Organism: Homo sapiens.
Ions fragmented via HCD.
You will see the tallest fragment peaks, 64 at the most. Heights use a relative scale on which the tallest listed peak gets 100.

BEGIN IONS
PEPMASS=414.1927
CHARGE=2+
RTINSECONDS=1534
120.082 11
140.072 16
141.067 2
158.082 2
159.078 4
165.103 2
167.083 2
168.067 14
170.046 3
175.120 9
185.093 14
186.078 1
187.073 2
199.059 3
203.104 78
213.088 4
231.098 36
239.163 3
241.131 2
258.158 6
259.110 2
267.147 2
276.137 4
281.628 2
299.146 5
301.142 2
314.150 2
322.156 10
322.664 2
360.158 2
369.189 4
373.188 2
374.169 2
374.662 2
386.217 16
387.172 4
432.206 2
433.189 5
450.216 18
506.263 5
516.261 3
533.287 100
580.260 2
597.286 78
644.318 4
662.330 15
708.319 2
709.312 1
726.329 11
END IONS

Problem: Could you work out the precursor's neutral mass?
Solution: The calculation (m/z − 1.00728) × 2 returns 826.371 Da.

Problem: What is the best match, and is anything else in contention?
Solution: TEFQM[Oxidation]R
How sure: firm

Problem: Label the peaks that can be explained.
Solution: y1 175.120, y2 322.156, y3 450.216, y4 597.286, y4(2+) 299.146, y5 726.329, b2 231.098, y2-CH4SO 258.158, y3-CH4SO 386.217, y3-H2O 432.206, y3-NH3 433.189, y4-CH4SO 533.287, y4-NH3 580.260, y4-CH4SO(2+) 267.147, y5-CH4SO 662.330, y5-H2O 708.319, b2-H2O 213.088, b3-H2O 360.158, a2 203.104, internal FQ 276.137, immonium F 120.082